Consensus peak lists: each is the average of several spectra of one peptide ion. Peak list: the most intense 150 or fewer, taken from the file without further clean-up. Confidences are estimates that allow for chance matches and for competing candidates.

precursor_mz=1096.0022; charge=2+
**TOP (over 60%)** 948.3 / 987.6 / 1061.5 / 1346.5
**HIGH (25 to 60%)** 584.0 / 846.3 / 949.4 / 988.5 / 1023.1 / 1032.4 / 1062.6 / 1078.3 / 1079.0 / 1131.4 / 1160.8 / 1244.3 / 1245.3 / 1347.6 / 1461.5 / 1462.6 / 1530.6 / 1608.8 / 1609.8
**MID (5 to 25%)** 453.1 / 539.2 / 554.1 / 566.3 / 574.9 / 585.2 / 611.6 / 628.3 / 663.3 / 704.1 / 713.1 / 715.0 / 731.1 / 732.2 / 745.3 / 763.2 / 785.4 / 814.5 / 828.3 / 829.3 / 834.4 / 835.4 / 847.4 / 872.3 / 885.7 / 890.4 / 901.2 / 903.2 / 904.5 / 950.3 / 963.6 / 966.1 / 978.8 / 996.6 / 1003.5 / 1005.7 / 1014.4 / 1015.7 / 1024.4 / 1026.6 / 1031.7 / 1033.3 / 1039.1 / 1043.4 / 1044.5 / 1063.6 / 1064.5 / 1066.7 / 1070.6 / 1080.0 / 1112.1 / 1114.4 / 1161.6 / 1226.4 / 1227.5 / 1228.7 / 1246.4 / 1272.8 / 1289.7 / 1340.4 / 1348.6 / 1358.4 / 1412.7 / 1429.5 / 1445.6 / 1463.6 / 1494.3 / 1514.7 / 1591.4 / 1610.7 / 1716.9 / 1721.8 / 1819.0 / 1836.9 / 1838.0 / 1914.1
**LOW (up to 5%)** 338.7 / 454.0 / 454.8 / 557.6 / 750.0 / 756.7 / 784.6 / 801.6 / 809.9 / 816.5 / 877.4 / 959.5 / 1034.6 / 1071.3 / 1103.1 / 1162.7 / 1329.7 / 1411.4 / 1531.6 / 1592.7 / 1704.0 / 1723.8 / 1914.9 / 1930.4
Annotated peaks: 745.3 (y7-H2O), 763.2 (y7), 834.4 (y8), 948.3 (y9), 949.4 (y9+i), 987.6 (y18^2), 1023.1 (b19^2), 1043.4 (y10-H2O), 1044.5 (y10-H2O+i), 1061.5 (y10), 1062.6 (y10+i), 1160.8 (y11), 1289.7 (y12), 1340.4 (b12-NH3), 1346.5 (y13), 1347.6 (y13+i), 1411.4 (b13-NH3), 1461.5 (y14), 1462.6 (y14+i), 1608.8 (y15), 1609.8 (y15+i), 1721.8 (y16), 1836.9 (y17), 1838.0 (y17+i)
Shortlist: {"C(cam)GHDLFDGEVINATGETLDK": "99%"}
PTMs: carbamidomethylation on C1 | Elemental formula: C92H143N25O35S | Monoisotopic mass: 2189.9899 Da | Matched intensity: 41% | Bond coverage: 13 of 19 | Protein match: Thioredoxin 2 (trxC, P0AGG4) | Taxon: Escherichia coli | Order not shown by the fragments: C1-G2, T14-D19

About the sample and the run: Material from Escherichia coli was analysed. Fragmented by CID. Fragments were measured at unit resolution, so match them within 0.5 m/z.